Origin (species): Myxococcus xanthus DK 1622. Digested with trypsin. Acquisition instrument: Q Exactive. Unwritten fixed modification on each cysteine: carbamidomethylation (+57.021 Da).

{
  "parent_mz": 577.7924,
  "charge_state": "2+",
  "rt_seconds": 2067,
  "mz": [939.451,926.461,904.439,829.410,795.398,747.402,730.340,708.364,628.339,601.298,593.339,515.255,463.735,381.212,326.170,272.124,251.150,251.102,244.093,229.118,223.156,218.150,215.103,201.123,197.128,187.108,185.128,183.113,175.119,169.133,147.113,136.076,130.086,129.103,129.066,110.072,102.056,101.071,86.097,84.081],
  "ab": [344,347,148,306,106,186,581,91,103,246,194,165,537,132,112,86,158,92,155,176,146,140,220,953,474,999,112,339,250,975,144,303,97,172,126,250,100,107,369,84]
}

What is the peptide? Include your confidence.
* EVPVEGYYAK - very high

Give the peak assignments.
147.11 y1+; 218.15 y2+; 381.21 y3+; 601.30 y5+; 730.34 y6+; 829.41 y7+; 926.46 y8+; 463.74 y8++; 229.12 b2+; 326.17 b3+; 129.10 y1-H2O+; 130.09 y1-NH3+; 102.06 a1+; 201.12 a2+; 84.08 immonium K-NH3; 136.08 immonium Y

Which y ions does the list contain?
y1, y2, y3, y5, y6, y7 and y8.